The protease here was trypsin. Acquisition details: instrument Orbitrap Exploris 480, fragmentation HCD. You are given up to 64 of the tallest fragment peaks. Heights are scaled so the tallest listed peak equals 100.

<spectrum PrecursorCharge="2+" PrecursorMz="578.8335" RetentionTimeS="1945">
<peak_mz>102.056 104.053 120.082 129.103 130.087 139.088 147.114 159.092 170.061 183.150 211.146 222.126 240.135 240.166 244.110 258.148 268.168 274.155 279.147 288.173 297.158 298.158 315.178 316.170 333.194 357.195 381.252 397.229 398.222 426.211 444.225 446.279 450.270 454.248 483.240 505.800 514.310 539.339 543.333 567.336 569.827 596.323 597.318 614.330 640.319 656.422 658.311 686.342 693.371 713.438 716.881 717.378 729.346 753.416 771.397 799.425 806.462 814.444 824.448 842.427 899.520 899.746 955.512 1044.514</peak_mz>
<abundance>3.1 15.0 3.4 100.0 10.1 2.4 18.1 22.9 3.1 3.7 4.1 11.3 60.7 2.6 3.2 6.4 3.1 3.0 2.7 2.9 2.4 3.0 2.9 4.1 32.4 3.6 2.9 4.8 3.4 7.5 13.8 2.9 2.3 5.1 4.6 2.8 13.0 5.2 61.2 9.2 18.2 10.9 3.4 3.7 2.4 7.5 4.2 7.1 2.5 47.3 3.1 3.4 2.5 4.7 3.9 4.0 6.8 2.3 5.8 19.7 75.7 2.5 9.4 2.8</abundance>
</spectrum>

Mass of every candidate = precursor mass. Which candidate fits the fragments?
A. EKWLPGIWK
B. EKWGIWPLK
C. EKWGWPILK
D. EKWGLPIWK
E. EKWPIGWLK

Best fit: D
b and y ions matched in the spectrum: 8 for A, 9 for B, 7 for C, 11 for D and 7 for E.

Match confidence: near certain, 99%
Fragment annotation: 102.056 = a1 | 129.103 = y1-H2O | 130.087 = y1-NH3 | 147.114 = y1 | 159.092 = immonium W | 183.150 = internal-LP-CO | 211.146 = internal-LP | 240.135 = b2-H2O | 244.110 = internal-WG | 258.148 = b2 | 268.168 = internal-GLP | 316.170 = y2-NH3 | 333.194 = y2 | 357.195 = internal-WGL | 381.252 = internal-GLPI | 397.229 = internal-PIW | 426.211 = b3-H2O | 444.225 = b3 | 446.279 = y3 | 454.248 = internal-WGLP | 483.240 = b4-H2O | 505.800 = y8-NH3++ | 514.310 = y8++ | 543.333 = y4 | 569.827 = precursor-H2O++ | 596.323 = b5-H2O | 614.330 = b5 | 656.422 = y5 | 693.371 = b6-H2O | 713.438 = y6 | 806.462 = b7-H2O | 899.520 = y7